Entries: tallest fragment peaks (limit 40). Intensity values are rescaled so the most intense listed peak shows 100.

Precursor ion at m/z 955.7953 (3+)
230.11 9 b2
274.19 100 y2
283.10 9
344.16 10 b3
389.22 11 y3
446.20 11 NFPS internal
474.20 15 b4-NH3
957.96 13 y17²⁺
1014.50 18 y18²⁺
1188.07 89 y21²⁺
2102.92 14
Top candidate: QTNFPSYLASITNELGNEERPDDVR [0.90]
PTMs: none | Share of listed intensity explained: 92% | Bonds covered: 7 of 24 | From protein: Importin N-terminal domain-containing protein (CHLRE_01g034000v5, A0A2K3E702) | Precursor neutral mass: 2864.364 Da | Stretches of unproven order: Q1-T2, P5-Y7, A9-D22, V24-R25

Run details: This one is from Chlamydomonas reinhardtii. Sample conditions: material: soluble secretome of mating gametes; extract: SDS-PAGE gel slice, tryptic digest. Cleavage enzyme: trypsin. Which instrument? Orbitrap Fusion.